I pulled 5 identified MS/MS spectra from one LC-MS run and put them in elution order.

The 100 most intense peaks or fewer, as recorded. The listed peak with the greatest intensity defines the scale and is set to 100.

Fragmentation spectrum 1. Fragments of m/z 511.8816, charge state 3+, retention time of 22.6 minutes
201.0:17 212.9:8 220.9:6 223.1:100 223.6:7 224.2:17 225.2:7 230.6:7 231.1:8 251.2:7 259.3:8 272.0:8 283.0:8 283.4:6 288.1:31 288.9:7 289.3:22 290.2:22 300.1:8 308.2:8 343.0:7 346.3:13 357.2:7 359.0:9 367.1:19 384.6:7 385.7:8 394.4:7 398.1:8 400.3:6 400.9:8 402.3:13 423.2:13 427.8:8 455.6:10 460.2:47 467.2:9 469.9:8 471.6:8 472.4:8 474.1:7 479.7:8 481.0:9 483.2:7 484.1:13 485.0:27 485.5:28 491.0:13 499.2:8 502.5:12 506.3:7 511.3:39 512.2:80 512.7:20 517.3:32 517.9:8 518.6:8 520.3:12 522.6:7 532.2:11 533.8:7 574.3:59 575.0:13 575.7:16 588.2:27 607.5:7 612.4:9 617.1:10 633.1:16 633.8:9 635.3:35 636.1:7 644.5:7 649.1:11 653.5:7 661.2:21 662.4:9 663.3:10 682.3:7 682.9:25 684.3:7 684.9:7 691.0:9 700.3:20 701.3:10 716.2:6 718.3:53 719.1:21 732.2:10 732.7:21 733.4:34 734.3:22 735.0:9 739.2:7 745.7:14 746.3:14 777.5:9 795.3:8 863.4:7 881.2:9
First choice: SYGSGGGSYGSGGGGGGGR 99%
Assignments:
| m/z | ion |
|---|---|
| 346.3 | y4 |
| 460.2 | y6 |
| 230.6 | y6^2 |
| 517.3 | y7 |
| 259.3 | y7^2 |
| 574.3 | y8 |
| 288.1 | y8^2 |
| 661.2 | y9 |
| 718.3 | y10 |
| 485.0 | y12^2 |
| 251.2 | b2 |
| 308.2 | b3 |
| 499.2 | y7-H2O |
| 863.4 | y11-H2O |
| 635.3 | b8-H2O |
| 223.1 | a2 |
| 719.1 | y10 iso1 |

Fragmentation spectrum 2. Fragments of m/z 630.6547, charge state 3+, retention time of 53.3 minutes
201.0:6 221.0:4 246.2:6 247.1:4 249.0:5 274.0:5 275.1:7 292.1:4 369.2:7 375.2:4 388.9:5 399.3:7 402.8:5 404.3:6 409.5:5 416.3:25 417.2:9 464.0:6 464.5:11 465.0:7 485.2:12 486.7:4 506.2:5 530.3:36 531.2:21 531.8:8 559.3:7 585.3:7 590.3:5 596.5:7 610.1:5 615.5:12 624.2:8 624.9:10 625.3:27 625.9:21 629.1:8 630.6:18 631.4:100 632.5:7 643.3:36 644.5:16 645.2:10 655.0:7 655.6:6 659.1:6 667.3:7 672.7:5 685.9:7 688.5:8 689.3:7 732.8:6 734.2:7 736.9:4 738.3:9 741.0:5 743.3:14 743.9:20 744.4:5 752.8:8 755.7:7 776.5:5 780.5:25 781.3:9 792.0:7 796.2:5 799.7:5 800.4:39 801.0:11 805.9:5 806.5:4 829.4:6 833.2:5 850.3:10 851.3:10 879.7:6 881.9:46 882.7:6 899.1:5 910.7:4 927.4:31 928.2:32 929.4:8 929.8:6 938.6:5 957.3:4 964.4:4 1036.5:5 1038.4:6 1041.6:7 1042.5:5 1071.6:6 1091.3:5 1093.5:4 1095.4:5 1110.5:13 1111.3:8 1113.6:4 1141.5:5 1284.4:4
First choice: KYLDDNTIFHLNPSGR 99%
Assignments:
| m/z | ion |
|---|---|
| 416.3 | y4 |
| 530.3 | y5 |
| 643.3 | y6 |
| 780.5 | y7 |
| 927.4 | y8 |
| 464.5 | y8^2 |
| 685.9 | y12^2 |
| 743.3 | y13^2 |
| 881.9 | y15^2 |
| 292.1 | b2 |
| 1110.5 | b9 |
| 275.1 | b2-NH3 |
| 417.2 | y4 iso1 |
| 781.3 | y7 iso1 |
| 1111.3 | b9 iso1 |

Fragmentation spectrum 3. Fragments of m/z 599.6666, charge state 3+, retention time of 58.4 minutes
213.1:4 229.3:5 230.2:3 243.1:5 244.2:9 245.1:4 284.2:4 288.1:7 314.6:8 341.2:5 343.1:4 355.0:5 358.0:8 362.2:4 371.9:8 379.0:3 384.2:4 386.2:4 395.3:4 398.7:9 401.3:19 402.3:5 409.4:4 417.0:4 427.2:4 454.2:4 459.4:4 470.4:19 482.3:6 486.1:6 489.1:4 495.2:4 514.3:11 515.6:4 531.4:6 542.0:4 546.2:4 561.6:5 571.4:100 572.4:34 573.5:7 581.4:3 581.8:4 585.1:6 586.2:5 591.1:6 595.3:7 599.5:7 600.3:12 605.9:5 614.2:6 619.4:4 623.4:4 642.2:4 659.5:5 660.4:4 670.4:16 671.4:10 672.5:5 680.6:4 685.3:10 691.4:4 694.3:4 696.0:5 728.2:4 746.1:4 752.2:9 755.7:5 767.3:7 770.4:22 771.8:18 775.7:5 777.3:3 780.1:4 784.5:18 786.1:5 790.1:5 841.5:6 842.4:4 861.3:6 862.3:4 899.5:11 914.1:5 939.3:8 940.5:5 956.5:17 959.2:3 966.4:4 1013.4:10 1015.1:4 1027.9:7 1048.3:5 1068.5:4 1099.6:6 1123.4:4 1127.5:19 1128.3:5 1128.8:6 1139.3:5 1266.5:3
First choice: KILDN[Deamidated]GQAGDNVGLLLR 90%
Assignments:
| m/z | ion |
|---|---|
| 288.1 | y2 |
| 401.3 | y3 |
| 571.4 | y5 |
| 670.4 | y6 |
| 784.5 | y7 |
| 899.5 | y8 |
| 956.5 | y9 |
| 470.4 | b4 |
| 770.4 | b7 |
| 841.5 | b8 |
| 1013.4 | b10 |
| 1127.5 | b11 |
| 514.3 | y4 or y10^2 |
| 402.3 | y3 iso1 |
| 572.4 | y5 iso1 |
| 842.4 | b8 iso1 |

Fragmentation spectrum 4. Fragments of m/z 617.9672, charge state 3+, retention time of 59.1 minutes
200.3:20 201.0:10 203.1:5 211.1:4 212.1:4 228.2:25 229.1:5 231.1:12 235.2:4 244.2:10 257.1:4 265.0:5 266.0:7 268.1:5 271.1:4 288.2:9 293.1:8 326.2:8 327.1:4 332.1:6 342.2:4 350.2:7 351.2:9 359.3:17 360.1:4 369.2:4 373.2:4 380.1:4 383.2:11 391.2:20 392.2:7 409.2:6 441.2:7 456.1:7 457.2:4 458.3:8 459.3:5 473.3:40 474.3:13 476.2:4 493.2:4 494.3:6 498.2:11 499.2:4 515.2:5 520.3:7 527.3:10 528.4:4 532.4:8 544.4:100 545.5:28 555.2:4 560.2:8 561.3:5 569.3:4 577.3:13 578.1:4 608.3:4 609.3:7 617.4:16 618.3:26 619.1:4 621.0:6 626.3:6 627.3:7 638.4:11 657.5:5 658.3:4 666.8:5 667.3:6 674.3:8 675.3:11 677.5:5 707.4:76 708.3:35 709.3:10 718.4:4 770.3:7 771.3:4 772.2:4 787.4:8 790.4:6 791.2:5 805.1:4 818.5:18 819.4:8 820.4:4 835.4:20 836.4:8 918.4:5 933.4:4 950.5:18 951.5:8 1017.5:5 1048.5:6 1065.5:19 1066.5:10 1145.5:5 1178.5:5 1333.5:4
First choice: NLYEGPLDDQYANAIR 99%
Assignments:
| m/z | ion |
|---|---|
| 288.2 | y2 |
| 359.3 | y3 |
| 473.3 | y4 |
| 544.4 | y5 |
| 707.4 | y6 |
| 835.4 | y7 |
| 950.5 | y8 |
| 1065.5 | y9 |
| 1178.5 | y10 |
| 638.4 | y11^2 |
| 228.2 | b2 |
| 391.2 | b3 |
| 520.3 | b4 |
| 577.3 | b5 |
| 674.3 | b6 |
| 787.4 | b7 |
| 1017.5 | b9 |
| 1145.5 | b10 |
| 271.1 | y2-NH3 |
| 342.2 | y3-NH3 |
| 527.3 | y5-NH3 |
| 818.5 | y7-NH3 |
| 211.1 | b2-NH3 |
| 373.2 | b3-H2O |
| 560.2 | b5-NH3 |
| 770.3 | b7-NH3 |
| 360.1 | y3 iso1 |
| 392.2 | b3 iso1 |
| 474.3 | y4 iso1 |
| 528.4 | y5-NH3 iso1 |
| 545.5 | y5 iso1 |
| 578.1 | b5 iso1 |
| 708.3 | y6 iso1 |
| 771.3 | b7-NH3 iso1 |
| 819.4 | y7-NH3 iso1 |
| 836.4 | y7 iso1 |
| 951.5 | y8 iso1 |
| 1066.5 | y9 iso1 |

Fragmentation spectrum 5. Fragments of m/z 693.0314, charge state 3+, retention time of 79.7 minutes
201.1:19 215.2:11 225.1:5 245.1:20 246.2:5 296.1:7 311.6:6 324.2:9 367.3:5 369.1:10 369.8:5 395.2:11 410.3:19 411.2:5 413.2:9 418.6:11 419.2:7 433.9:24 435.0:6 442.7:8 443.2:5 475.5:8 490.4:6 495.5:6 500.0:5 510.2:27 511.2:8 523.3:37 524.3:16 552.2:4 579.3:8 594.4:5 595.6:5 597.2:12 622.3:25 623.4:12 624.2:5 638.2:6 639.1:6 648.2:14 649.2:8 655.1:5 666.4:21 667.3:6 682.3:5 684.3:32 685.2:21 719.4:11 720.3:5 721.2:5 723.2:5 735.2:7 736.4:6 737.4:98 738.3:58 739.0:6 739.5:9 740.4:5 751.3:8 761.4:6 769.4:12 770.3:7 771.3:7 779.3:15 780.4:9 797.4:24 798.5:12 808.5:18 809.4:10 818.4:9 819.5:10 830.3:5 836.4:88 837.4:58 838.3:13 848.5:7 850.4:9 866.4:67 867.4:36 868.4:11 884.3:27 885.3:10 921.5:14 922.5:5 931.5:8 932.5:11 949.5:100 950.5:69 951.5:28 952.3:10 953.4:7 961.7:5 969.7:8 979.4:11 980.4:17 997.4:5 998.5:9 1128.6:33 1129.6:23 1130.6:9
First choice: HSNALVDVLPPEADSSISLL 90%
Assignments:
| m/z | ion |
|---|---|
| 245.1 | y2 |
| 1128.6 | y11 |
| 225.1 | b2 |
| 410.3 | b4 |
| 523.3 | b5 |
| 622.3 | b6 |
| 737.4 | b7 |
| 369.1 | b7^2 |
| 836.4 | b8 |
| 949.5 | b9 |
| 818.4 | b8-H2O |
| 931.5 | b9-H2O |
| 932.5 | b9-NH3 |
| 921.5 | a9 |
| 719.4 | b7-H2O or y14-H2O^2 |
| 411.2 | b4 iso1 |
| 524.3 | b5 iso1 |
| 623.4 | b6 iso1 |
| 738.3 | b7 iso1 |
| 837.4 | b8 iso1 |
| 950.5 | b9 iso1 |
| 1129.6 | y11 iso1 |

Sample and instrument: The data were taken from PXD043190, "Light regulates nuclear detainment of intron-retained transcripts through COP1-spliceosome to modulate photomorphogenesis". Taxon: Arabidopsis thaliana. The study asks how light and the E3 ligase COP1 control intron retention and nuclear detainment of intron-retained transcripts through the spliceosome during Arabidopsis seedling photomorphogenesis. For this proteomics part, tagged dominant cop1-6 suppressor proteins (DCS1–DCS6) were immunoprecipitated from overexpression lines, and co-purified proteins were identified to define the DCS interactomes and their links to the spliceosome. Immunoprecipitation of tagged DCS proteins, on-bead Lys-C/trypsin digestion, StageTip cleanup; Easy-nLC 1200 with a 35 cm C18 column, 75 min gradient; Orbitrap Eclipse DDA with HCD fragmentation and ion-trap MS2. Sample details: genotype: DCS6 overexpression (YFP tag); treatment: immunoprecipitation bait DCS6 (YFP tag). Protein digestion was performed with trypsin. Peptides were fragmented with HCD. Low-resolution MS/MS; allow 0.5 m/z on fragment masses.